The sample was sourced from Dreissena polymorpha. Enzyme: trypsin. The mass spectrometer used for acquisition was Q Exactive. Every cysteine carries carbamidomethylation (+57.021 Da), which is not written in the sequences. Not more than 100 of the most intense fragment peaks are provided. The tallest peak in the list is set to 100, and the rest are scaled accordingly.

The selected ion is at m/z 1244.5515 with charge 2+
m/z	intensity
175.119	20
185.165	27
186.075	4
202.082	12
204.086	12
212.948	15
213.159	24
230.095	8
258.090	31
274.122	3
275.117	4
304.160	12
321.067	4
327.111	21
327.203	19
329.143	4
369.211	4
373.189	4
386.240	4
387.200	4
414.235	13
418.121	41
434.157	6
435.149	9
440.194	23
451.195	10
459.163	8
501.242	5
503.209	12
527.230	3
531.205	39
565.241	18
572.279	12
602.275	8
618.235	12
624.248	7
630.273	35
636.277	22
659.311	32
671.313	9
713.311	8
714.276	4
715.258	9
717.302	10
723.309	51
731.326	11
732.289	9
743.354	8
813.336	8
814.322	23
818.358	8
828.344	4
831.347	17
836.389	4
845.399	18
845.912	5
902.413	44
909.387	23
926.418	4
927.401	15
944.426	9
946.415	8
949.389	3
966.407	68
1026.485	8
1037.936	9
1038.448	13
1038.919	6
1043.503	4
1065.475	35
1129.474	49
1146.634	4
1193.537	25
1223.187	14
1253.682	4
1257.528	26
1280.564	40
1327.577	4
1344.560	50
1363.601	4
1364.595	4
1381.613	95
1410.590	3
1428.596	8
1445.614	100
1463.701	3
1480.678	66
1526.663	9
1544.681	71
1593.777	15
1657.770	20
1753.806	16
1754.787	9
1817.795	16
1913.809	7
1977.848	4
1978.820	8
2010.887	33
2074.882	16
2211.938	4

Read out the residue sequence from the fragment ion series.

With m/z 1244.5515 and charge 2+, the precursor has a neutral mass of 2487.088 Da.

For the y series, read from the C-terminus and start from water plus a proton (19.018):
y1 175.119: +156.101 = R
y2 304.160: +129.041 = E
y3 451.195: +147.035 = M(+15.99)
y4 565.241: +114.046 = N
y5 636.277: +71.036 = A
y6 723.309: +87.032 = S
y7 909.387: +186.078 = W
y8 966.407: +57.020 = G
y9 1129.474: +163.067 = Y
y10 1257.528: +128.054 = Q
y11 1344.560: +87.032 = S
y12 1445.614: +101.054 = T
y13 1544.681: +99.067 = V
y14 1657.770: +113.089 = L/I
y15 1817.795: +160.025 = C(+57.02)
y17 2074.882: +257.087 = perhaps C(+57.02) + P, or E + Q (order unknown)
How far from the last y ion to MH+? 413.21 = a stretch of undetermined residues

b ladder, read from the N-terminal end, beginning with a proton (1.007):
b2 213.159: +212.152 = perhaps L/I + V (order unknown)
b3 327.203: +114.044 = N
b4 414.235: +87.032 = S
b6 671.313: +257.078 = perhaps C(+57.02) + P (order unknown)
b7 831.347: +160.034 = C(+57.02)
b8 944.426: +113.079 = L/I
b9 1043.503: +99.077 = V

From these steps alone: [212.152]NS[257.078]CLVTSQYGWSANM(+15.99)ER. L is written for L/I.

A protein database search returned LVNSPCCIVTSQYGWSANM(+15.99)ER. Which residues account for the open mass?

212.152 = LV (calculated 212.152)
257.078 = PC(+57.02) (calculated 257.083)
Peptide mass: 2487.098 Da (calculated).

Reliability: almost certain, 99%
Fragment assignments: y1 at 175.119, a2 at 185.165, int(NS) at 202.082, b2 at 213.159, int(PC-CO) at 230.095, int(PC) at 258.090, int(CI) at 274.122, y2 at 304.160, int(CC) at 321.067, b3 at 327.203, int(CIV) at 373.189, a4 at 386.240, y3-CH4SO at 387.200, b4 at 414.235, int(PCC) at 418.121, y3 at 451.195, int(NSPC) at 459.163, y4-CH4SO at 501.242, int(PCCI) at 531.205, y4 at 565.241, y5-CH4SO at 572.279, int(PCCIV) at 630.273, y5 at 636.277, y6-CH4SO at 659.311, b6 at 671.313, y6 at 723.309, int(PCCIVT) at 731.326, b7-H2O at 813.336, b7-NH3 at 814.322, b7 at 831.347, y8-CH4SO at 902.413, y7 at 909.387, b8-H2O at 926.418, b8-NH3 at 927.401, b8 at 944.426, y8-NH3 at 949.389, y8 at 966.407, b9-NH3 at 1026.485, y17++ at 1037.936, b9 at 1043.503, y9-CH4SO at 1065.475, y9 at 1129.474, y10-CH4SO at 1193.537, y10 at 1257.528, y11-CH4SO at 1280.564, y11 at 1344.560, y12-CH4SO at 1381.613, y12-NH3 at 1428.596, y12 at 1445.614, y13-CH4SO at 1480.678, y13-H2O at 1526.663, y13 at 1544.681, y14 at 1657.770, y15-CH4SO at 1753.806, y15 at 1817.795, y16 at 1977.848, y17-CH4SO at 2010.887, y17 at 2074.882